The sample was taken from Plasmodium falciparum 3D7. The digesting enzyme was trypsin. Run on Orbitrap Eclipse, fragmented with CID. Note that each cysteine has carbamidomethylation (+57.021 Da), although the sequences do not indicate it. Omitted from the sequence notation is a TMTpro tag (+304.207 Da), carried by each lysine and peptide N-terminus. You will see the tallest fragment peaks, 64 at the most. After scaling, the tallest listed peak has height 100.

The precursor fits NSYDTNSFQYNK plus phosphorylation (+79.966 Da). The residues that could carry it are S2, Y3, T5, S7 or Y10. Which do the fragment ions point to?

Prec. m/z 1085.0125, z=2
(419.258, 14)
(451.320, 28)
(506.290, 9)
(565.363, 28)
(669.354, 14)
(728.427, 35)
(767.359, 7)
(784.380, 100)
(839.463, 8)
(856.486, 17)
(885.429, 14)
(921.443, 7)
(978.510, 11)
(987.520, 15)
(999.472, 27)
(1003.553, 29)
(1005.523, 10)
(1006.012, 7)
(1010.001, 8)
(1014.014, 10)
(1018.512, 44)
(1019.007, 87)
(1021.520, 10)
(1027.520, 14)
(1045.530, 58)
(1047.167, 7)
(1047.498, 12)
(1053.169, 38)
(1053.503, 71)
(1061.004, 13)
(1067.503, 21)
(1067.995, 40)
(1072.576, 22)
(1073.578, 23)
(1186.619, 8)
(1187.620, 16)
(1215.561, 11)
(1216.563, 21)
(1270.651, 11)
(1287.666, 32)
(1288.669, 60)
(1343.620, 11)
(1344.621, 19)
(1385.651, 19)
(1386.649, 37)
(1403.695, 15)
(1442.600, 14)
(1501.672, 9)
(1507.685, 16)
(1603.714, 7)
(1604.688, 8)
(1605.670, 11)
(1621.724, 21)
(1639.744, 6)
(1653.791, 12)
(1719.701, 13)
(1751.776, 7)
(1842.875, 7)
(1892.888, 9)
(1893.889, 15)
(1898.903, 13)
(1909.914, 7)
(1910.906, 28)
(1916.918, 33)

Site: S7. Peptide: NSYDTNS(ph)FQYNK. Modification at S7 explains b5 at 885.429 and b6 at 999.472; modification at T5 does not. S7 fits y3 at 728.427, y4 at 856.486 and y5 at 1003.553; the alternative, Y10, fails to. b4 at 784.380, b6 at 999.472 and y8 at 1385.651 can be explained by S7 but not by Y3.

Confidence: 0.99
Peak annotations: 784.380 -> b4, 728.427 -> y3, 1287.666 -> y8-H3PO4, 1003.553 -> y5, 451.320 -> y1, 565.363 -> y2, 999.472 -> b6, 1073.578 -> y6-H3PO4 isotope, 1072.576 -> y6-H3PO4, 1385.651 -> y8, 856.486 -> y4, 669.354 -> b3, 419.258 -> b1, 885.429 -> b5, 1215.561 -> b8-H3PO4, 1343.620 -> b9-H3PO4, 506.290 -> b2, 839.463 -> y4-NH3, 1186.619 -> y7-H3PO4, 767.359 -> b4-NH3